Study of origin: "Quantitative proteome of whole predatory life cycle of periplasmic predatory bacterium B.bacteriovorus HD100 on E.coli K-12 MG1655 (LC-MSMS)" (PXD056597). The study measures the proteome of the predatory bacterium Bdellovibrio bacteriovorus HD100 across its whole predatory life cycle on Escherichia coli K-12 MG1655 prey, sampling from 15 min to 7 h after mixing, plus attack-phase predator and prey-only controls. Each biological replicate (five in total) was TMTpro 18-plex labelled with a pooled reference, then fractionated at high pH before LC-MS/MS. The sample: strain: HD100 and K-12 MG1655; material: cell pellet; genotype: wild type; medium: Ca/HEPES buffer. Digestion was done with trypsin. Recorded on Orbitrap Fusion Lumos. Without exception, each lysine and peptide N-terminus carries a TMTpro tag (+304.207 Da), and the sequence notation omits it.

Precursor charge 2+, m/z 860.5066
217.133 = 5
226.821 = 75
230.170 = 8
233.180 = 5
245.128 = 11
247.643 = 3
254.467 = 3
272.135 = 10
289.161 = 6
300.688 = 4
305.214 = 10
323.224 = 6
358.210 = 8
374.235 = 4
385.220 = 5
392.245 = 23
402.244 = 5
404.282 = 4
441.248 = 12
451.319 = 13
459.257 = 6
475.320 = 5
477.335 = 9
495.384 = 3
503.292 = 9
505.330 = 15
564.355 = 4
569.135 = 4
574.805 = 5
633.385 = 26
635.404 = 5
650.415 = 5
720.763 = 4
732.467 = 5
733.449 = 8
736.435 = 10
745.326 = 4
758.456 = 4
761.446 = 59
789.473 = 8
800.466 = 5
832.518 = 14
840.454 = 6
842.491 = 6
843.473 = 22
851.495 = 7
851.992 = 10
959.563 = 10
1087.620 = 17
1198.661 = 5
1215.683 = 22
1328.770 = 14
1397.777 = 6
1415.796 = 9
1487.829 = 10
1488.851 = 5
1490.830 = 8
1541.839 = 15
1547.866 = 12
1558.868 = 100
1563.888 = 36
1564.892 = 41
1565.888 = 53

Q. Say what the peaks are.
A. {"b4+": 761.446, "b3+": 633.385, "b1+": 392.245, "y10+": 1215.683, "y9+": 1087.620, "b2+": 505.330, "y11+": 1328.770, "y2-NH3+": 272.135, "p-NH3++": 851.992, "tag ion": 305.214, "y8+": 959.563, "a2+": 477.335, "y4+": 503.292, "internal-PFI": 358.210, "a4+": 733.449, "p-H2O++": 851.495, "y2+": 289.161, "internal-PFIT": 459.257, "y3-NH3+": 385.220, "y3+": 402.244, "y10-NH3+": 1198.661}

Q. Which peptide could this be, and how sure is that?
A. SIQQVPFITLNR (secure)

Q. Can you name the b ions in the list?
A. b1, b2, b3 and b4.

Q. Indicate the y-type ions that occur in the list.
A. y2, y3, y4, y8, y9, y10 and y11.

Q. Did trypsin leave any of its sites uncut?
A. No missed cleavages.